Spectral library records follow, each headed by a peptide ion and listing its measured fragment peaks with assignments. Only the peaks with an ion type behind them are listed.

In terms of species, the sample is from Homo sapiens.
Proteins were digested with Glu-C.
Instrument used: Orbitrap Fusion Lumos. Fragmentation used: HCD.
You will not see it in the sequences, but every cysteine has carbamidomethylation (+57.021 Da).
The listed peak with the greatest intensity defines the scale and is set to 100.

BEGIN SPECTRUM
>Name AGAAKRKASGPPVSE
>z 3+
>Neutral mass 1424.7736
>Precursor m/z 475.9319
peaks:
(102.055, 8) "imm(E)"
(127.087, 6) "internal GP-CO"
(129.066, 6) "b2"
(130.050, 15) "y1-H2O"
(148.061, 69) "y1"
(155.082, 6) "internal GP"
(200.103, 6) "b3"
(217.082, 23) "y2-H2O"
(235.093, 96) "y2"
(449.765, 6) "b10(2+)"
(469.928, 3) "parent-H2O(3+)"
(489.286, 4) "b11-H2O(2+)"
(498.292, 49) "b11(2+)"
(537.812, 4) "b12-H2O(2+)"
(546.818, 39) "b12(2+)"
(587.347, 10) "b13-H2O(2+)"
(596.352, 100) "b13(2+)"
(630.862, 11) "b14-H2O(2+)"
(639.868, 22) "b14(2+)"
(754.471, 3) "b8"
(841.500, 3) "b9"
(898.521, 4) "b10"
END SPECTRUM
Assignment confidence: high